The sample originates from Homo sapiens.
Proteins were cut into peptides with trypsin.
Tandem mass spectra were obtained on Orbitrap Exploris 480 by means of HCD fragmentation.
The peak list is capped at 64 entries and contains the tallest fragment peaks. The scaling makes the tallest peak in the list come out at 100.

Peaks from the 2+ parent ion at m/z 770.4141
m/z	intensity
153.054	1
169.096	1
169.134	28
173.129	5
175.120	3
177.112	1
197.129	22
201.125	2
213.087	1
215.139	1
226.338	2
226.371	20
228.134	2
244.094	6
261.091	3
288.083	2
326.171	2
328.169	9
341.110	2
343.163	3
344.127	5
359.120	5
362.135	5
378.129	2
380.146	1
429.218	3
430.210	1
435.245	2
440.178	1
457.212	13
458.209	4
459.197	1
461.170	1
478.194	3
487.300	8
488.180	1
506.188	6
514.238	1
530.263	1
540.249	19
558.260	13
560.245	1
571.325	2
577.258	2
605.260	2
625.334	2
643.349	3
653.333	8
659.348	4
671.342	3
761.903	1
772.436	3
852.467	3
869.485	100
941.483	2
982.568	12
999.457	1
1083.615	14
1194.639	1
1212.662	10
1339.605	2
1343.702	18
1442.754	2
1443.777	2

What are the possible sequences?
PVMETIPLGDLQAR (99%)

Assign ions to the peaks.
175.120 = y1, 487.300 = y4, 659.348 = y6, 772.436 = y7, 869.485 = y8, 435.245 = y8^2+, 982.568 = y9, 1083.615 = y10, 1212.662 = y11, 1343.702 = y12, 197.129 = b2, 328.169 = b3, 457.212 = b4, 558.260 = b5, 671.342 = b6, 852.467 = y8-NH3, 1194.639 = y11-H2O, 540.249 = b5-H2O, 653.333 = b6-H2O, 169.134 = a2, 429.218 = a4, 530.263 = a5, 643.349 = a6, 761.903 = precursor-NH3^2+, 215.139 = int TI, 261.091 = int ME

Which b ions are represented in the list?
b2, b3, b4, b5 and b6.